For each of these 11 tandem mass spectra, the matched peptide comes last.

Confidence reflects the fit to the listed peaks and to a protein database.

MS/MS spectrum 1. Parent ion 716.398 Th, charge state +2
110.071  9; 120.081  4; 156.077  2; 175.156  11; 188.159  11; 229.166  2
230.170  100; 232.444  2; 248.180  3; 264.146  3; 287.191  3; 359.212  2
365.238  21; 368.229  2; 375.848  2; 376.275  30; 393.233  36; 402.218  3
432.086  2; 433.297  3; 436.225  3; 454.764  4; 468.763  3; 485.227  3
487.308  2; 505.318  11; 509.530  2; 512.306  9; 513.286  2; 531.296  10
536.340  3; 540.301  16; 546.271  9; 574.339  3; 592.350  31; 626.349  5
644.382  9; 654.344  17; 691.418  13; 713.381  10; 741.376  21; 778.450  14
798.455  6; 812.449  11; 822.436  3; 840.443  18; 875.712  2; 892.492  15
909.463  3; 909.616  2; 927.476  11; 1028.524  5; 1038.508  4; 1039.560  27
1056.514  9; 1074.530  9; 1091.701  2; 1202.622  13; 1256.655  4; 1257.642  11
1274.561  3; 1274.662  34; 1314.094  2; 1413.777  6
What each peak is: 376.28 y1 +K(tmt), 505.32 y2 +E, 592.35 y3 +S, 691.42 y4 +V, 778.45 y5 +S, 892.49 y6 +N, 1039.56 y7 +F, 393.23 b1 +(tmt)-Y, 540.30 b2 +F, 654.34 b3 +N, 741.38 b4 +S, 840.44 b5 +V, 927.48 b6 +S, 1056.51 b7 +E, 487.31 y2-H2O, 574.34 y3-H2O, 822.44 b5-H2O, 909.46 b6-H2O, 1038.51 b7-H2O, 365.24 a1, 512.31 a2, 626.35 a3, 713.38 a4, 812.45 a5, 1028.52 a7, 120.08 imm F, 230.17 cleaved tag
Ranked matches: {"(tmt)-YFNSVSEK(tmt)": 0.99}
Mods: a TMT 6/10/11-plex tag on the N-terminus and a TMT 6/10/11-plex tag on K8
Backbone bonds with an ion: 7 of 7
Species: Mus musculus

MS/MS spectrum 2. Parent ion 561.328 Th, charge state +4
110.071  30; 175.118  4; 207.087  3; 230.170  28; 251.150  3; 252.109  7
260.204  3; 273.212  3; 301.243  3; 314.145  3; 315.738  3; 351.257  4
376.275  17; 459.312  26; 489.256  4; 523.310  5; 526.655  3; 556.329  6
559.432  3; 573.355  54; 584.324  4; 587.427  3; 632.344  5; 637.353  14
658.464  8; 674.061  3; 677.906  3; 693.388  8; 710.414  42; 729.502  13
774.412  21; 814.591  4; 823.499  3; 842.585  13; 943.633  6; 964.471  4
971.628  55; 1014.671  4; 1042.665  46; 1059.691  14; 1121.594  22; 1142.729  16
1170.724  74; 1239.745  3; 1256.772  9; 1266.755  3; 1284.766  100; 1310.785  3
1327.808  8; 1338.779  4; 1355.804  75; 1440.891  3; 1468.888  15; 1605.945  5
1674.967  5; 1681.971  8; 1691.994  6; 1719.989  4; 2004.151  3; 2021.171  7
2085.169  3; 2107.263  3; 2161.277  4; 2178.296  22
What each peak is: 376.28 y1 +K(tmt), 523.31 y2 +M(ox), 637.35 y3 +N, 774.41 y4 +H, 587.43 b1 +(tmt)-K(tmt), 658.46 b2 +A, 729.50 b3 +A, 842.59 b4 +L, 971.63 b5 +E, 1042.67 b6 +A, 1170.72 b7 +Q, 1284.77 b8 +N, 1355.80 b9 +A, 1468.89 b10 +L, 1605.95 b11 +H, 1719.99 b12 +N, 459.31 y2-CH4SO, 573.36 y3-CH4SO, 710.41 y4-CH4SO, 823.50 y5-CH4SO, 1266.76 b8-H2O, 1338.78 b9-NH3, 559.43 a1, 814.59 a4, 943.63 a5, 1014.67 a6, 1142.73 a7, 1256.77 a8, 1327.81 a9, 1440.89 a10, 1691.99 a12, 251.15 int. LH, 252.11 int. HN, 314.15 int. AQN, 110.07 imm H, 230.17 cleaved tag
Ranked matches: {"(tmt)-K(tmt)AALEAQNALHNM(ox)K(tmt)": 0.99}
Mods: a TMT 6/10/11-plex tag on the N-terminus, a TMT 6/10/11-plex tag on K1, oxidation on M13 and a TMT 6/10/11-plex tag on K14
Backbone bonds with an ion: 13 of 13
Species: Mus musculus

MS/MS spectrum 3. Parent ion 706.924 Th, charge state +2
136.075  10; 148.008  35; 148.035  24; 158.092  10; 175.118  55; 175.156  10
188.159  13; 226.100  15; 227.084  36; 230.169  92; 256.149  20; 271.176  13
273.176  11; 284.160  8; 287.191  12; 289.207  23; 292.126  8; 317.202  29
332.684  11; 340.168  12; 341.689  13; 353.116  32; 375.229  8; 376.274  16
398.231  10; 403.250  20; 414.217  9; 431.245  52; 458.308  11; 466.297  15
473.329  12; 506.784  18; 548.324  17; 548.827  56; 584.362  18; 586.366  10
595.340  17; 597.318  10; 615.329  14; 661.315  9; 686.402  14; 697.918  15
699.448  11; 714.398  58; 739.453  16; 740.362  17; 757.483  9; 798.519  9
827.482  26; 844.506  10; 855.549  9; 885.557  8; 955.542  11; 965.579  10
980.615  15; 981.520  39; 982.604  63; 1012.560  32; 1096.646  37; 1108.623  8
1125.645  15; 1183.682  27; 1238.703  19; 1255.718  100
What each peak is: 175.12 y1 +R, 458.31 y4 +GLL, 586.37 y5 +Q, 699.45 y6 +L, 798.52 y7 +V, 885.56 y8 +S, 982.60 y9 +P, 1096.65 y10 +N, 548.83 y10^2, 317.20 b1 +(tmt)-S, 431.25 b2 +N, 615.33 b4 +PS, 714.40 b5 +V, 827.48 b6 +L, 955.54 b7 +Q, 1012.56 b8 +G, 1125.65 b9 +L, 158.09 y1-NH3, 271.18 y2-NH3, 965.58 y9-NH3, 414.22 b2-NH3, 597.32 b4-H2O, 1108.62 b9-NH3, 289.21 a1, 403.25 a2, 686.40 a5, 697.92 parent-H2O^2, 284.16 int. PSV, 230.17 cleaved tag
Ranked matches: {"(tmt)-SNPSVLQGLLR": 0.99}
Mods: a TMT 6/10/11-plex tag on the N-terminus
Backbone bonds with an ion: 10 of 10
Species: Mus musculus

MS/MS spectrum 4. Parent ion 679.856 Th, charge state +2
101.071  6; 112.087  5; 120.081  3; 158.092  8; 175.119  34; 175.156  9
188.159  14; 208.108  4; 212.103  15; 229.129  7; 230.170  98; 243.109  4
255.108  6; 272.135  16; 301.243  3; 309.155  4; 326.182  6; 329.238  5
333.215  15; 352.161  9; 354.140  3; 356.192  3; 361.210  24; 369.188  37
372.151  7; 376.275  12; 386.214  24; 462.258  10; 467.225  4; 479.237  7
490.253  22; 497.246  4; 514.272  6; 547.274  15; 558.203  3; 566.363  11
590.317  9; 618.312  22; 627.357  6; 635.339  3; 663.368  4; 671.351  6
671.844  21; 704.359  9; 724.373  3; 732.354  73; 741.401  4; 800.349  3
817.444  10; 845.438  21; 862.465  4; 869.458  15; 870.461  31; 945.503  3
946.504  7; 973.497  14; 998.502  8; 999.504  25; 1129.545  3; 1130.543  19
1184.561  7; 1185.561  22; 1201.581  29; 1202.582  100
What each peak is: 175.12 y1 +R, 386.21 y3 +PN, 514.27 y4 +Q, 627.36 y5 +I, 741.40 y6 +N, 869.46 y8 +GA, 998.50 y9 +E, 361.21 b1 +(tmt)-M, 490.25 b2 +E, 547.27 b3 +G, 618.31 b4 +A, 732.35 b5 +N, 845.44 b6 +I, 973.50 b7 +Q, 158.09 y1-NH3, 272.14 y2-NH3, 369.19 y3-NH3, 497.25 y4-NH3, 724.37 y6-NH3, 333.22 a1, 462.26 a2, 590.32 a4, 704.36 a5, 817.44 a6, 945.50 a7, 212.10 int. PN, 243.11 int. GAN, 356.19 int. NIQ, 372.15 int. EGAN, 101.07 imm Q, 112.09 imm R-NH3, 230.17 cleaved tag
Ranked matches: {"(tmt)-MEGANIQPNR": 0.99}
Mods: a TMT 6/10/11-plex tag on the N-terminus
Backbone bonds with an ion: 8 of 9
Species: Mus musculus

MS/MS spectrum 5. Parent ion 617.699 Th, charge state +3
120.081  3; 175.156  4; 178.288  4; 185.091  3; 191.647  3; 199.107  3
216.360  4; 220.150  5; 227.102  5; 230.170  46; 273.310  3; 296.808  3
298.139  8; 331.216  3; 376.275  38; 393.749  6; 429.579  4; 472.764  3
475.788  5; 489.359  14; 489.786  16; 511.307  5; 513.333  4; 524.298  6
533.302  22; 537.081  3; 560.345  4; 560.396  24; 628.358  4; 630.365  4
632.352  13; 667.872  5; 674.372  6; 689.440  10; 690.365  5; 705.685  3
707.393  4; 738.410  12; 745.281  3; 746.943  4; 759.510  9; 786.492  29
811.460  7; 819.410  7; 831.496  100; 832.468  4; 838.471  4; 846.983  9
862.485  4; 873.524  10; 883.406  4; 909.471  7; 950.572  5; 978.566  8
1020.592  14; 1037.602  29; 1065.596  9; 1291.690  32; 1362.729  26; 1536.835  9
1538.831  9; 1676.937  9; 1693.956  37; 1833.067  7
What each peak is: 376.28 y1 +K(tmt), 489.36 y2 +L, 560.40 y3 +A, 689.44 y4 +E, 786.49 y5 +P, 393.75 y5^2, 873.52 y6 +S, 1020.59 y7 +F, 746.94 y9^2 +K(tmt)D, 831.50 b3 +(tmt)-EK(tmt)D, 978.57 b4 +F, 489.79 b4^2, 1065.60 b5 +S, 533.30 b5^2, 1291.69 b7 +PE, 1362.73 b8 +A, 738.41 b9^2 +L, 524.30 b5-H2O^2, 331.22 a1, 950.57 a4, 1037.60 a5, 185.09 int. SP, 199.11 int. PE-CO, 227.10 int. PE, 298.14 int. PEA, 707.39 int. K(tmt)DFS, 120.08 imm F, 230.17 cleaved tag
Ranked matches: {"(tmt)-EK(tmt)DFSPEALK(tmt)": 0.99}
Mods: a TMT 6/10/11-plex tag on the N-terminus, a TMT 6/10/11-plex tag on K2 and a TMT 6/10/11-plex tag on K10
Backbone bonds with an ion: 8 of 9
Species: Mus musculus

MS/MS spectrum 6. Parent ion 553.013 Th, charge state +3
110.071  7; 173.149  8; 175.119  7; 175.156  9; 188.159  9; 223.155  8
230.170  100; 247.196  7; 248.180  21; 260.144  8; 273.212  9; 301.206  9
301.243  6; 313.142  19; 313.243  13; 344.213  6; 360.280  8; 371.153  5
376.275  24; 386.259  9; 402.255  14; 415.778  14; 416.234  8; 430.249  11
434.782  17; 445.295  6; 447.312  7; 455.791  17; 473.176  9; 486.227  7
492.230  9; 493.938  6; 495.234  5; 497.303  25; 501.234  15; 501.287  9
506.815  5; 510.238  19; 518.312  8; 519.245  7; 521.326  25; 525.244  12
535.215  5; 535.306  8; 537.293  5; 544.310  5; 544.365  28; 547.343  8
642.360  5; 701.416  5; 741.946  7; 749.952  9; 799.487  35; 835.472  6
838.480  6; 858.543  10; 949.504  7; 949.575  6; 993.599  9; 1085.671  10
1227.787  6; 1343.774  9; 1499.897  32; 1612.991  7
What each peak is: 376.28 y1 +K(tmt), 447.31 y2 +A, 544.37 y3 +P, 799.49 y6 +PGT, 1227.79 y8 +AK(tmt), 301.21 b1 +(tmt)-A, 430.25 b2 +E, 501.29 b3 +A, 858.54 b4 +K(tmt), 506.82 b6^2 +PG, 273.21 a1, 402.26 a2, 230.17 cleaved tag
Ranked matches: {"(tmt)-AEAK(tmt)PGTPAK(tmt)": 0.99}
Mods: a TMT 6/10/11-plex tag on the N-terminus, a TMT 6/10/11-plex tag on K4 and a TMT 6/10/11-plex tag on K10
Backbone bonds with an ion: 8 of 9
Species: Mus musculus

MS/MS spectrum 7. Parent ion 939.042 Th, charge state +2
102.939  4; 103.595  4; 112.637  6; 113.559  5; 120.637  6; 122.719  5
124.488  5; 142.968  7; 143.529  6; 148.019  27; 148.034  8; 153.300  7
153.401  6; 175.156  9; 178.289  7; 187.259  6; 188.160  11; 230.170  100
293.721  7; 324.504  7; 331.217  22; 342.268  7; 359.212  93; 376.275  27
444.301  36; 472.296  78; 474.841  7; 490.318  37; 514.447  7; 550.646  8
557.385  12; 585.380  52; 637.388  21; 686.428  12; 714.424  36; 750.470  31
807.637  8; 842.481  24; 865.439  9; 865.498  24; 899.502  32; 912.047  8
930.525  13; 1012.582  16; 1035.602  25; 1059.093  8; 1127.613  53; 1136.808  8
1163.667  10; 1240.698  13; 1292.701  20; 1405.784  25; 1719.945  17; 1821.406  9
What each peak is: 376.28 y1 +K(tmt), 490.32 y2 +N, 637.39 y3 +F, 750.47 y4 +L, 865.50 y5 +D, 1035.60 y7 +GI, 1163.67 y8 +Q, 1292.70 y9 +E, 1405.78 y10 +I, 359.21 b1 +(tmt)-E, 472.30 b2 +I, 585.38 b3 +I, 714.42 b4 +E, 842.48 b5 +Q, 899.50 b6 +G, 1012.58 b7 +I, 1127.61 b8 +D, 1240.70 b9 +L, 331.22 a1, 444.30 a2, 557.39 a3, 686.43 a4, 930.53 parent-NH3^2, 230.17 cleaved tag
Ranked matches: {"(tmt)-EIIEQGIDLFNK(tmt)": 0.99}
Mods: a TMT 6/10/11-plex tag on the N-terminus and a TMT 6/10/11-plex tag on K12
Backbone bonds with an ion: 11 of 11
Species: Mus musculus

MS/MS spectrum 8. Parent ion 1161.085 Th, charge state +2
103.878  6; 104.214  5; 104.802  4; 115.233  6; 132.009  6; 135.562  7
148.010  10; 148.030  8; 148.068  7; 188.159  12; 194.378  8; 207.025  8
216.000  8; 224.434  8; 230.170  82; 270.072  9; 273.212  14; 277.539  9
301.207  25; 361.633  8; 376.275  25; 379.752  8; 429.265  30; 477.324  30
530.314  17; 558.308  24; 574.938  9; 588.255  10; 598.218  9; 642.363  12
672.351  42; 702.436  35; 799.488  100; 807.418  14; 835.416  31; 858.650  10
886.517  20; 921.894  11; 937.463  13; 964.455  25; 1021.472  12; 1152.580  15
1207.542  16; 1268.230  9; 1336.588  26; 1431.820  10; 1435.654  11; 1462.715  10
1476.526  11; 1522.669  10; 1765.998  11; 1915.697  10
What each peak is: 376.28 y1 +K(tmt), 477.32 y2 +T, 702.44 y4 +PQ, 799.49 y5 +P, 886.52 y6 +S, 301.21 b1 +(tmt)-A, 429.27 b2 +Q, 558.31 b3 +E, 672.35 b4 +N, 835.42 b5 +Y, 964.46 b6 +E, 1021.47 b7 +G, 1207.54 b9 +GE, 1336.59 b10 +E, 1435.65 b11 +V, 273.21 a1, 530.31 a3, 807.42 a5, 1152.58 parent-NH3^2, 230.17 cleaved tag
Ranked matches: {"(tmt)-AQENYEGGEEVSPPQTK(tmt)": 0.99}
Mods: a TMT 6/10/11-plex tag on the N-terminus and a TMT 6/10/11-plex tag on K17
Backbone bonds with an ion: 14 of 16
Species: Mus musculus

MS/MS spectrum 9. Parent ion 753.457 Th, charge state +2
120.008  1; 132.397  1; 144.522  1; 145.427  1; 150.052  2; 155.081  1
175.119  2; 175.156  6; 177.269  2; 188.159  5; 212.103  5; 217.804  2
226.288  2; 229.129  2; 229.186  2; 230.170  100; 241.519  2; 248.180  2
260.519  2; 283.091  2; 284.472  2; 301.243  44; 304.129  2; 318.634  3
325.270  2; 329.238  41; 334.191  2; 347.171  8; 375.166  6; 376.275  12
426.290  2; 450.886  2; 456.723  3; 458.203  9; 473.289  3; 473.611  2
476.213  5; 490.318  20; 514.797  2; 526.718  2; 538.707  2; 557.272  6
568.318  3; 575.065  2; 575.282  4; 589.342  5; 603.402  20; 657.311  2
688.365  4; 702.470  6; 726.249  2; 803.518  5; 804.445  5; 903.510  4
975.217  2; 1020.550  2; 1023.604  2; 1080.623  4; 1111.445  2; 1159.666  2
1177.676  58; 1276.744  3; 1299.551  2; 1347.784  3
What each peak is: 376.28 y1 +K(tmt), 490.32 y2 +N, 603.40 y3 +I, 702.47 y4 +V, 803.52 y5 +T, 1023.60 y7 +GY, 1080.62 y8 +G, 1177.68 y9 +P, 589.34 y9^2, 329.24 b1 +(tmt)-V, 426.29 b2 +P, 804.45 b6, 903.51 b7 +V, 473.29 y2-NH3, 1159.67 y9-H2O, 301.24 a1, 155.08 int. PG, 212.10 int. PGG, 375.17 int. PGGY, 476.21 int. PGGYT, 575.28 int. PGGYTV, 230.17 cleaved tag
Ranked matches: {"(tmt)-VPGGYTVINK(tmt)": 0.99}
Mods: a TMT 6/10/11-plex tag on the N-terminus and a TMT 6/10/11-plex tag on K10
Backbone bonds with an ion: 8 of 9
Species: Mus musculus

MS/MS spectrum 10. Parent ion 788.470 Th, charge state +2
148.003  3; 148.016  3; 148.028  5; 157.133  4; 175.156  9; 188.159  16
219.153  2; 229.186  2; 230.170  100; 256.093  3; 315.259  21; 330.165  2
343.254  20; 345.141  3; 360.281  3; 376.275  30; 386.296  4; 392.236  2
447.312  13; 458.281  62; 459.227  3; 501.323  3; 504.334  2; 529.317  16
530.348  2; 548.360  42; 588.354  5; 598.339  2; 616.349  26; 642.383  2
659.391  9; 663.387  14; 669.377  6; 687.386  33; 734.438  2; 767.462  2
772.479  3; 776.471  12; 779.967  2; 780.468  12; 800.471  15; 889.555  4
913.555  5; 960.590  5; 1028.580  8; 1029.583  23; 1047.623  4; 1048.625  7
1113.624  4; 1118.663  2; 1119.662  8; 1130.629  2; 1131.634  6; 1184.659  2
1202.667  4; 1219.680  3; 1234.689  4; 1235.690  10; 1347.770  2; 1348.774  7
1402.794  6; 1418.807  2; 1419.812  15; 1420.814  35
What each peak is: 376.28 y1 +K(tmt), 447.31 y2 +A, 548.36 y3 +T, 663.39 y4 +D, 776.47 y5 +L, 889.56 y6 +I, 960.59 y7 +A, 1047.62 y8 +S, 1118.66 y9 +A, 343.25 b1 +(tmt)-L, 458.28 b2 +D, 529.32 b3 +A, 616.35 b4 +S, 687.39 b5 +A, 800.47 b6 +I, 913.56 b7 +L, 1028.58 b8 +D, 530.35 y3-H2O, 598.34 b4-H2O, 669.38 b5-H2O, 315.26 a1, 501.32 a3, 588.35 a4, 659.39 a5, 772.48 a6, 330.17 int. LDT, 345.14 int. DASA, 230.17 cleaved tag
Ranked matches: {"(tmt)-LDASAILDTAK(tmt)": 0.99}
Mods: a TMT 6/10/11-plex tag on the N-terminus and a TMT 6/10/11-plex tag on K11
Backbone bonds with an ion: 10 of 10
Species: Mus musculus

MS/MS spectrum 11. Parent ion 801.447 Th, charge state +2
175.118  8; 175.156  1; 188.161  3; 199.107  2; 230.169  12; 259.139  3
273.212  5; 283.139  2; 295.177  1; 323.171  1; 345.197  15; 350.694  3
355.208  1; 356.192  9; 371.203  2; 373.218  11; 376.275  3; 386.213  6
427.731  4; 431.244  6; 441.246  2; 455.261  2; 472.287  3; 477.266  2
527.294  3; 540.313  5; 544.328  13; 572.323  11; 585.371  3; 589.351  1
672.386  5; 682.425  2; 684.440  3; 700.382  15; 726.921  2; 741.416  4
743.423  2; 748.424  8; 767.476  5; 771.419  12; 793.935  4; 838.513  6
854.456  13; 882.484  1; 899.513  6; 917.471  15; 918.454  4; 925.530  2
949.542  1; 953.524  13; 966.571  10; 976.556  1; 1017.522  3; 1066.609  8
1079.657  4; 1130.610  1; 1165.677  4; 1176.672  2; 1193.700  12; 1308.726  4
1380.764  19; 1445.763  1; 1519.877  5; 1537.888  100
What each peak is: 175.12 y1 +R, 373.22 y3 +PT, 472.29 y4 +V, 585.37 y5 +I, 684.44 y6 +V, 345.20 b1 +(tmt)-D, 572.32 b3 +NI, 700.38 b4 +Q, 771.42 b5 +A, 918.45 b6 +M(ox), 1017.52 b7 +V, 1130.61 b8 +I, 259.14 y2-NH3, 355.21 y3-H2O, 356.19 y3-NH3, 455.26 y4-NH3, 767.48 y7-CH4SO, 838.51 y8-CH4SO, 966.57 y9-CH4SO, 1079.66 y10-CH4SO, 1193.70 y11-CH4SO, 854.46 b6-CH4SO, 953.52 b7-CH4SO, 1066.61 b8-CH4SO, 1165.68 b9-CH4SO, 1308.73 b10-H2O, 431.24 a2, 544.33 a3, 672.39 a4, 743.42 a5, 230.17 cleaved tag
Ranked matches: {"(tmt)-DNIQAM(ox)VIVPTR": 0.99}
Mods: a TMT 6/10/11-plex tag on the N-terminus and oxidation on M6
Backbone bonds with an ion: 9 of 11
Species: Mus musculus

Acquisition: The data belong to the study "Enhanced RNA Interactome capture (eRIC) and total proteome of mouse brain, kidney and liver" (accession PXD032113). The specimen is from Mus musculus. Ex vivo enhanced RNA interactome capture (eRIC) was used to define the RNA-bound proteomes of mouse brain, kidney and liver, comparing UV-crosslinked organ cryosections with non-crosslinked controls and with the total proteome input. Organ cryosections UV-crosslinked (254 nm) or not, lysed, poly(A) RNPs captured on LNA2.T beads and RNase-eluted; SP3 digestion, TMT10plex labelling, high-pH fractionation; nano-LC C18 on Orbitrap Fusion Lumos, positive DDA. Digestion protease: trypsin. The measurements were made on Orbitrap Fusion Lumos.